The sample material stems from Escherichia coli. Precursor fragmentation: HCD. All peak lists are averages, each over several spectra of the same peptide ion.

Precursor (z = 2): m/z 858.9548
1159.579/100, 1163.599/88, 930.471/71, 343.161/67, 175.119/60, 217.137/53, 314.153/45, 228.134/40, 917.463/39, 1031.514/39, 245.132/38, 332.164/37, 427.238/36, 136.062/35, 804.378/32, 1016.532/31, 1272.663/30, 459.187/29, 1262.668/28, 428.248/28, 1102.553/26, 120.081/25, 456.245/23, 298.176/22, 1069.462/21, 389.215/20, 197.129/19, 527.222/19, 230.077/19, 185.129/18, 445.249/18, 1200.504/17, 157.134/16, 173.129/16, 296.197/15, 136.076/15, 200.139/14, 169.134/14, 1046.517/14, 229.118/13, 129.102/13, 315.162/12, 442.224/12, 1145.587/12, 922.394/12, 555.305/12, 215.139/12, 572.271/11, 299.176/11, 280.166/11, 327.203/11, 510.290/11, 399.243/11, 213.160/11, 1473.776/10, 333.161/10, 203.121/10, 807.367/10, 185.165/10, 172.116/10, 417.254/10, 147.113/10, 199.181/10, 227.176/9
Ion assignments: 175.119 = y1 | 217.137 = a2 | 245.132 = b2 | 280.166 = int. TPV-H2O | 298.176 = int. TPV | 314.153 = b3-H2O | 315.162 = b3-H2O 13C | 332.164 = b3 | 389.215 = y3 | 417.254 = a4 | 427.238 = b4-H2O | 445.249 = b4 | 930.471 = y8 | 1031.514 = y9 | 1102.553 = y10 | 1159.579 = y11 | 1272.663 = y12
First choice: MISLLGATPVMVDVDR (confidence 99%)
Modifications: none
Chemical formula: C74H129N19O23S2
Matched intensity: 40%
Bond coverage: 9 of 15
Taxon: Escherichia coli
Order not fixed by the main ion series: M1-I2, P9-D13, V14-D15